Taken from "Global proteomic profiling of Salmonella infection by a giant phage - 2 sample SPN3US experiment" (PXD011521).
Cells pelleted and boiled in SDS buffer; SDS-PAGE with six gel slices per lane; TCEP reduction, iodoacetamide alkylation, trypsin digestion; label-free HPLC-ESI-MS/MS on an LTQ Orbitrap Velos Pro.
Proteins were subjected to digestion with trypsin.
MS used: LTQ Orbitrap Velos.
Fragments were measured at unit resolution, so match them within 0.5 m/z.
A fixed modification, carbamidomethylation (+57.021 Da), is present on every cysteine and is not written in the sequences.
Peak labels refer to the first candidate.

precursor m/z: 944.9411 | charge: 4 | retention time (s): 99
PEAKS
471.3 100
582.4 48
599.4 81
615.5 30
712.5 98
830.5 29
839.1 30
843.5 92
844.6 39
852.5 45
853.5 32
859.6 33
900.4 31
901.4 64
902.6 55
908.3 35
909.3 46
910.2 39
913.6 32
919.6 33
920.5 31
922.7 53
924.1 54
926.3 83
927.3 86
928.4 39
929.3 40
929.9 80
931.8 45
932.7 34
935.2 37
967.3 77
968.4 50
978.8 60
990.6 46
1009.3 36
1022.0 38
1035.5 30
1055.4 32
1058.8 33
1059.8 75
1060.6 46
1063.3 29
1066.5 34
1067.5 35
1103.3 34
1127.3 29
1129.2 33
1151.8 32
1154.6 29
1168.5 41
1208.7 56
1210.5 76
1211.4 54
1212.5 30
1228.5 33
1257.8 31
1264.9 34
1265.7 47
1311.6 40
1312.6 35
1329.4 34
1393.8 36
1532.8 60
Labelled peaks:
471.3 y5
599.4 y6
712.5 y7
843.5 y8
844.6 y8 M+1
990.6 y9
1063.3 y19 2+
1067.5 b9
1151.8 b21 2+
1265.7 b23 2+
Interpretation: YSMPVPM[Oxidation]MNIIN[Deamidated]GGEHADNNVDIQEFMIQPVGAK (unlikely); or YSM[Oxidation]PVPMMNIIN[Deamidated]GGEHADNNVDIQEFMIQPVGAK (unlikely); or YSMPVPMM[Oxidation]NIIN[Deamidated]GGEHADNNVDIQEFMIQPVGAK (unlikely); or YSMP[Oxidation]VPMMNIIN[Deamidated]GGEHADNNVDIQEFMIQPVGAK (unlikely)
The site of the modification is ambiguous.
Precursor neutral mass: 3775.735 Da